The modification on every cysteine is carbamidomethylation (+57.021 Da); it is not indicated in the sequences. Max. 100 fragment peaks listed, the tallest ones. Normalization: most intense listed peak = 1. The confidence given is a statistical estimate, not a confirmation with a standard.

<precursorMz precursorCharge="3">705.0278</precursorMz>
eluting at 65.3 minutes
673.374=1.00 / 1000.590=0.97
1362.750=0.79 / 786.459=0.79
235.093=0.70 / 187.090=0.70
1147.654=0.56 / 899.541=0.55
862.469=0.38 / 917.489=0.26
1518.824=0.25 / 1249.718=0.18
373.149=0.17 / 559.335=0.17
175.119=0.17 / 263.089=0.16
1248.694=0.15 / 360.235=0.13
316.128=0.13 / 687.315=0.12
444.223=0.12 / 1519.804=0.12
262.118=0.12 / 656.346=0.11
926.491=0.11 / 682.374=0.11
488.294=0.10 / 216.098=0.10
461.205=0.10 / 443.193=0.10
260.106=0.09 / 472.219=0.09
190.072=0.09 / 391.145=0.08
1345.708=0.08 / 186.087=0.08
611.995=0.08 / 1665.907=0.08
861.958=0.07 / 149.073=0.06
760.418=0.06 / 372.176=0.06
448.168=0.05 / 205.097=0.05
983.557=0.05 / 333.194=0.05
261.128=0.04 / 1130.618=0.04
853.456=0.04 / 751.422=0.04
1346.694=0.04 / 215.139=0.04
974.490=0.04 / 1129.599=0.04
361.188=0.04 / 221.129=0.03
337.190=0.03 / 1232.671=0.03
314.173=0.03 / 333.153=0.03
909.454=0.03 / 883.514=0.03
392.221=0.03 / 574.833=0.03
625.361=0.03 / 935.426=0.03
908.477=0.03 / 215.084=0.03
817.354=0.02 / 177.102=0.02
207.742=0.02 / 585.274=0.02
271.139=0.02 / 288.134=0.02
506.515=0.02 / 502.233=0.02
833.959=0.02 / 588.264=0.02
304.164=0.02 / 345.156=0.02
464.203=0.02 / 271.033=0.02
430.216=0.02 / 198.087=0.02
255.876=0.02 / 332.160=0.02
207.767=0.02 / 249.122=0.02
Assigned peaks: 175.119 (y_1+ +R); 360.235 (y_3+ +GK); 488.294 (y_4+ +Q); 559.335 (y_5+ +A); 673.374 (y_6+ +N); 337.190 (y_6++); 786.459 (y_7+ +I); 899.541 (y_8+ +L); 1000.590 (y_9+ +T); 1147.654 (y_10+ +F); 1248.694 (y_11+ +T); 1362.750 (y_12+ +N); 1518.824 (y_14+ +GV); 1665.907 (y_15+ +F); 861.958 (y_16++ +G); 263.089 (b_2+ +MM); 391.145 (b_3+ +Q); 448.168 (b_4+ +G); 656.346 (y_6-NH3+); 983.557 (y_9-NH3+); 1345.708 (y_12-NH3+); 853.456 (y_16-NH3++); 917.489 (y_17-NH3++); 235.093 (a_2+); 177.102 (internal-GF-CO); 186.087 (internal-QG); 198.087 (internal-NT-H2O); 205.097 (internal-GF); 215.139 (internal-TL); 216.098 (internal-NT); 221.129 (internal-TF-CO); 249.122 (internal-TF); 260.106 (internal-MQ); 262.118 (internal-GFG); 271.139 (internal-GVN); 304.164 (internal-FGV); 333.153 (internal-QGF); 361.188 (internal-GFGV)
Best match: MMQGFGVNTFTLINAQGKR
Match probability: 99%
Modified residues: none
Molecular formula: C92H149N27O26S2
Calculated monoisotopic mass: 2112.0609 Da
Intensity explained: 69%
Bond coverage: 15 of 18
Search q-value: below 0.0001
From protein: Catalase (SMACR_04557, A0A8S8ZIV8)
Residues: 261-279
Species: Sordaria macrospora
Observed mass: 2112.062 Da
Stretches of unproven order: G6-V7, G17-K18

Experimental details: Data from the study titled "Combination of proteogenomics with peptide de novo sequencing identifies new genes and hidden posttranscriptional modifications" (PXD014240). Taxonomy: Sordaria macrospora. Conditions of this sample: strain: R19027 (wild type); genotype: wild type; genome: PRJNA391581; material: mycelium; time: 7 days; medium: BMM liquid medium; method: trypsin digestion, pH 8. Proteins were subjected to digestion with trypsin.